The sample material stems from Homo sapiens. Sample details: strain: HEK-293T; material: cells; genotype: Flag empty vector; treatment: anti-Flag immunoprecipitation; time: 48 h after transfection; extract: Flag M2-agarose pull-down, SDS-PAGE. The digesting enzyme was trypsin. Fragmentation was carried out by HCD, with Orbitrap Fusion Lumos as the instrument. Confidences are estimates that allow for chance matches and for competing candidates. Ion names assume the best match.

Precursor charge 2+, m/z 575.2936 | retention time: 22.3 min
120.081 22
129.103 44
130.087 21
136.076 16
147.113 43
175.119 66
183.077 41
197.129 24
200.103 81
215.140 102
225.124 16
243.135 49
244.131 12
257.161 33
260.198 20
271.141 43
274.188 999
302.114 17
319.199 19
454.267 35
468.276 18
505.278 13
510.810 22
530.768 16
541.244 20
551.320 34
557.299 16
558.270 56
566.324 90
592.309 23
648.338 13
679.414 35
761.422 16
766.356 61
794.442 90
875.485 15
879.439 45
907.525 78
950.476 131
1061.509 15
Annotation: y1 = 147.113, y3 = 319.199, y4 = 505.278, y5 = 592.309, y6 = 766.356, y7 = 879.439, y8 = 950.476, b2 = 200.103, b3 = 271.141, b5 = 558.270, y1-18 = 129.103, y1-17 = 130.087, y9-17 = 1061.509, y9-18^2 = 530.768, b2-17 = 183.077, b5-17 = 541.244
Leading candidate: AQALC[Propionamide]SWTAK
Assignment confidence: strong
Formula: C50H80N14O15S
Monoisotopic mass: 1148.5648 Da
Bonds covered: 7 of 9
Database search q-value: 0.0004
Source protein: Intersectin-2 (ITSN2, Q9NZM3)
Residues: 903-912
Observed mass: 1148.573 Da